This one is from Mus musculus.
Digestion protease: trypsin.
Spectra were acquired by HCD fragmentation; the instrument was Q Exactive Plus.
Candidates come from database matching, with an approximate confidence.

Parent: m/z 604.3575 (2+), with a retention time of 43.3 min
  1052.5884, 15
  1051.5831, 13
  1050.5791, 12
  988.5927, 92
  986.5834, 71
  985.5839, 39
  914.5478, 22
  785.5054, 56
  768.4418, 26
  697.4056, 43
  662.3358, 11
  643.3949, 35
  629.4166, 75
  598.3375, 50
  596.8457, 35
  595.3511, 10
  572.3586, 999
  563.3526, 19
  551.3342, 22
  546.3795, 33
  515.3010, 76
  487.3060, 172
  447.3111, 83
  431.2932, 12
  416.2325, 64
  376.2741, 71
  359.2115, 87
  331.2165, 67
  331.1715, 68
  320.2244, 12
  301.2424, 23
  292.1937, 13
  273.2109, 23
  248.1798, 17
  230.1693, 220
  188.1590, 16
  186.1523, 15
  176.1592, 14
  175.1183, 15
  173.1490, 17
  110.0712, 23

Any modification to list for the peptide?
Yes. Modification entry: a TMT 6/10/11-plex tag on the N-terminus, oxidation on M4 and a TMT 6/10/11-plex tag on K7.

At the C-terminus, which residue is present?
It is lysine (K).

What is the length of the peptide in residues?
Residues: 7.

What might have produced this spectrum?
  [TMT6plex]-EGVM[Oxidation]VAK[TMT6plex] (0.99)

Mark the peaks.
376.2741 [y1] | 447.3111 [y2] | 546.3795 [y3] | 359.2115 [b1] | 416.2325 [b2] | 515.3010 [b3] | 662.3358 [b4] | 629.4166 [y4-CH4SO] | 785.5054 [y6-CH4SO] | 598.3375 [b4-CH4SO] | 697.4056 [b5-CH4SO] | 768.4418 [b6-CH4SO] | 331.2165 [a1] | 487.3060 [a3] | 572.3586 [precursor-CH4SO++] | 595.3511 [precursor-H2O++] | 230.1693 [whole tag]

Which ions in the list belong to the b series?
b1, b2, b3 and b4.

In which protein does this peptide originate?
Plectin (Plec, Q9QXS1), residues 22 to 28; the same sequence is also encoded elsewhere (other genes: 2).

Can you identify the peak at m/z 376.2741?
The ion observed at m/z 376.2741 is y1. It represents the last residue (K), charge 1+.

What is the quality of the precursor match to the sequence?
m/z (calc) = 604.3597; error = -3.6 ppm.